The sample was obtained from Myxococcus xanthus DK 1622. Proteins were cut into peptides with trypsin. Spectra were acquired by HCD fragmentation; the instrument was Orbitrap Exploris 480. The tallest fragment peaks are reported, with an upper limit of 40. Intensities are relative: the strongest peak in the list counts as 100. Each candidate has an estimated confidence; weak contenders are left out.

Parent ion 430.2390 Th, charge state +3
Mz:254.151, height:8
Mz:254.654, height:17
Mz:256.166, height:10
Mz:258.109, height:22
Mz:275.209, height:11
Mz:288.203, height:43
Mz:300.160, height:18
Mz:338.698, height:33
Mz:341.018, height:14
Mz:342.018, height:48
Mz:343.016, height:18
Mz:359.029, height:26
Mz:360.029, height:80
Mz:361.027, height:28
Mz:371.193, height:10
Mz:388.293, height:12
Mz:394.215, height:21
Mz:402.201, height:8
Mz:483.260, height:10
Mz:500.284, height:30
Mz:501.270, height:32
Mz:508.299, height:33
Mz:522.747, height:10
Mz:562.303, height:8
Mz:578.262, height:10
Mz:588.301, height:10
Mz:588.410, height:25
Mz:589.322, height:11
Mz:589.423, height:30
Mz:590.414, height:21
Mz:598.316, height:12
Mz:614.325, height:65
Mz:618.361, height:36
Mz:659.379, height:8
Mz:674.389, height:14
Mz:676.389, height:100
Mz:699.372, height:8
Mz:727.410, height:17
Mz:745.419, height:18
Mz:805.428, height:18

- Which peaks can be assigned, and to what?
  y4 = 508.299, y4²⁺ = 254.654, y6 = 676.389, y6²⁺ = 338.698, y7 = 805.428, b3 = 300.160, b4 = 371.193, y3-NH3 = 394.215, y5-NH3 = 562.303, internal-AAL = 256.166, internal-DAA = 258.109

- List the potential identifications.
  LDAALEPAPHVR [confident]
Probably co-isolated: DGTKVPVSILKK (3+, m/z 428.93): y2 = 275.209, y3 = 388.293, b4 = 402.201, b5 = 501.270, y5 = 588.410, b6 = 598.316